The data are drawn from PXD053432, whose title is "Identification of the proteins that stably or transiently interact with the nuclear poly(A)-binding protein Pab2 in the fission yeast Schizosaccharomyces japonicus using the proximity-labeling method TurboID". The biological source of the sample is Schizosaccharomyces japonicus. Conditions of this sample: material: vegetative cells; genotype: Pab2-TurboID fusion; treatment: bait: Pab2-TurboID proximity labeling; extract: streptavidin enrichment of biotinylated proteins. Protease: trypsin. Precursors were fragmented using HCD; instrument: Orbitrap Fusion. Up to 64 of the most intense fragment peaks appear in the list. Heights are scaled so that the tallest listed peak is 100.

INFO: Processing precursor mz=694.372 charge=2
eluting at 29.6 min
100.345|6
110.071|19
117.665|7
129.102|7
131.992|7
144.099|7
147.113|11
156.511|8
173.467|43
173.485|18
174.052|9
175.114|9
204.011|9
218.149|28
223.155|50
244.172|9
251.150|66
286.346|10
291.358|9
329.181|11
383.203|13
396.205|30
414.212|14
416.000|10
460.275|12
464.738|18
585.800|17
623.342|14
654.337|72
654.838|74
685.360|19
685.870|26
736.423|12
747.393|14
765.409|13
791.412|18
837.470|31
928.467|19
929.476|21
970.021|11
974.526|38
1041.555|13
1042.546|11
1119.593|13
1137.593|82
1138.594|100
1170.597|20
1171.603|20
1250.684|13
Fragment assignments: {"y1": 147.113, "y2": 218.149, "y4": 460.275, "y5": 623.342, "y6": 736.423, "y7": 837.470, "y8": 974.526, "y9": 1137.593, "y10": 1250.684, "b2": 251.150, "b3": 414.212, "b6": 765.409, "b6++": 383.203, "b7": 928.467, "b7++": 464.738, "b8": 1041.555, "b9": 1170.597, "b9++": 585.800, "y1-H2O": 129.102, "y3-H2O": 329.181, "y9-H2O": 1119.593, "b3-H2O": 396.205, "b6-H2O": 747.393, "a2": 223.155, "precursor-H2O++": 685.360, "precursor-NH3++": 685.870, "imm. H": 110.071, "b7 iso1": 929.476, "y9 iso1": 1138.594, "b9 iso1": 1171.603}
Rank 1: HLYHTLYLEAK
Conf.: almost certain
Lower-ranked matches: none found
Modified residues: none | Chemical formula: C66H98N16O17 | Monoisotopic mass: 1386.7296 Da | Backbone bonds with an ion: 10 of 10 | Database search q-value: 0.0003